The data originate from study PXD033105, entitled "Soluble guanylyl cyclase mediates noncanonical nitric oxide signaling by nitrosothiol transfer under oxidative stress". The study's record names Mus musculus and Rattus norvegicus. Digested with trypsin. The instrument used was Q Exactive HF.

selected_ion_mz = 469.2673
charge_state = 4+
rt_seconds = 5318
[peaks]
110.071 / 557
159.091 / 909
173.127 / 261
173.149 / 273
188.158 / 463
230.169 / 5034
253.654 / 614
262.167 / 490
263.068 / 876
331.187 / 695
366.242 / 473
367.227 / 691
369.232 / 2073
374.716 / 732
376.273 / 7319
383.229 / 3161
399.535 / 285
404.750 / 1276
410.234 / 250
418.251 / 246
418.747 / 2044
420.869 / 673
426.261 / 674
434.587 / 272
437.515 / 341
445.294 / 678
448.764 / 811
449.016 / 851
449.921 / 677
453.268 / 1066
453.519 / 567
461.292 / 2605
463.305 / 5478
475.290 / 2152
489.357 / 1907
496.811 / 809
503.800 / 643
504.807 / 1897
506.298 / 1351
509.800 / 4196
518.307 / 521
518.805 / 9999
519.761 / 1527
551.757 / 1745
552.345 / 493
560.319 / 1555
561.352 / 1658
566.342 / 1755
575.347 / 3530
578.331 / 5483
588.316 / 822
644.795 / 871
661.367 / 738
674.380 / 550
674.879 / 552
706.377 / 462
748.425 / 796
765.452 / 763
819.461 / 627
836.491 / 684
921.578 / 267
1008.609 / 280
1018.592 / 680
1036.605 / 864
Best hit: [TMT6plex]-HRLEAISIM[Oxidation]DSK[TMT6plex]
Confidence: almost certain, 99%
Molecular formula: C75[13C]8H142N20[15N]2O24S | Monoisotopic mass: 1873.0497 Da | Mass error: -5.1 ppm | Explained intensity: 70% | Measured neutral mass: 1873.040 Da
Matched peaks:
518.81 b7²⁺
376.27 y1
578.33 y3
463.31 y2
230.17 whole tag
509.80 b7-H2O²⁺
575.35 b8²⁺
383.23 b4²⁺
475.29 b6²⁺
418.75 b5²⁺
566.34 b8-H2O²⁺
560.32 y3-H2O
506.30 b2-NH3
453.27 p-CH4SO⁴⁺
263.07 int(M[Oxidation]D)
1036.61 b7
748.43 b4-NH3
765.45 b4
661.37 y4-CH4SO
374.72 b4-NH3²⁺
367.23 b1
836.49 b5
1018.59 b7-H2O
445.29 y2-H2O
819.46 b5-NH3
253.65 b2-NH3²⁺
453.52 p-CH4SO⁴⁺ isotope
110.07 H immonium
262.17 b2²⁺
706.38 b10²⁺
1008.61 a7
410.23 b5-NH3²⁺